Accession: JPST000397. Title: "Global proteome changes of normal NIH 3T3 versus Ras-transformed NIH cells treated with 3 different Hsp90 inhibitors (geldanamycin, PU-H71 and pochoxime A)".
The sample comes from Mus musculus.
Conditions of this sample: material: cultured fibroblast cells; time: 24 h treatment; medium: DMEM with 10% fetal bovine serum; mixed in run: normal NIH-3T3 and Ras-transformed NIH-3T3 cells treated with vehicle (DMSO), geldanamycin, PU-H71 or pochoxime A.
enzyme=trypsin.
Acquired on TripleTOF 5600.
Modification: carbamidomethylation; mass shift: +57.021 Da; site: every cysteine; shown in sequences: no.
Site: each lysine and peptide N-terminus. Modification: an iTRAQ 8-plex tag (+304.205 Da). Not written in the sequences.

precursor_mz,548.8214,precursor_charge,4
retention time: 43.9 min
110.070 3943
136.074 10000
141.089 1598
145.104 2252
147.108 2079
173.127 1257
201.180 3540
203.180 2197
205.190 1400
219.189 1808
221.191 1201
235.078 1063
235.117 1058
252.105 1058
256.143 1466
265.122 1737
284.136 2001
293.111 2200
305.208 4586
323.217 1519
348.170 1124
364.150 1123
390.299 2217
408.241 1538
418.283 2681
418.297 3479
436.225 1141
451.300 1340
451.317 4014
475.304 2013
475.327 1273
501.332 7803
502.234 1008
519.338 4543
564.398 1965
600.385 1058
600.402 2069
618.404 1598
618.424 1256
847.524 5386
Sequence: ITVYEALNHPWLK
Conf.: 0.99
Modified residues: only the fixed ones
Formula: C90[13C]14H162N24[15N]2O25
Calculated mass: 2191.2615 Da
Mass error: -2.3 ppm
Ion assignments: 110.070 (immonium H); 136.074 (immonium Y); 235.117 (int. HP); 252.105 (int. NH); 256.143 (int. PW-CO); 284.136 (int. PW); 293.111 (int. YE); 305.208 (tag ion); 364.150 (int. YEA); 390.299 (a1); 418.297 (b1); 436.225 (int. ALNH); 451.317 (y1); 501.332 (b2-H2O); 519.338 (b2); 564.398 (y2); 600.402 (b3-H2O); 618.404 (b3); 847.524 (y4)